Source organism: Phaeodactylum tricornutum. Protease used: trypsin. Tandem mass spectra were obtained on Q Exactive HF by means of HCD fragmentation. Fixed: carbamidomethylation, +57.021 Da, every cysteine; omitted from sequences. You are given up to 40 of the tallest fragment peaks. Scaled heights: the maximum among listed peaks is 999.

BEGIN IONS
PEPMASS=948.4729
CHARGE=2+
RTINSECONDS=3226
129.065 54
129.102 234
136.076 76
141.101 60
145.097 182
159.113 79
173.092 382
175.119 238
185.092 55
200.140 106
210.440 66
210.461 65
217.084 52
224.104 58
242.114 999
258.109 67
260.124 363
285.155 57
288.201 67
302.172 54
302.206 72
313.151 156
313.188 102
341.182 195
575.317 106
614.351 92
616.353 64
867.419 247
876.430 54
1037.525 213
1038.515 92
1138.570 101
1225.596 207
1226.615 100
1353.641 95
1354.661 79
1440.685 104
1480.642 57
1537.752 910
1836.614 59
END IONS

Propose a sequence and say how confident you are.
TASVPSGASTGIYEASELR, 99%

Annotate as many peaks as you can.
175.119 y1, 288.201 y2, 575.317 y5, 867.419 y7, 1037.525 y9, 1138.570 y10, 1225.596 y11, 1353.641 y13, 1440.685 y14, 1537.752 y15, 173.092 b2, 260.124 b3, 242.114 b3-18, 341.182 b4-18, 145.097 a2, 129.065 internal GA, 185.092 internal PS, 217.084 internal SE, 313.151 internal PSGA, 136.076 Y immonium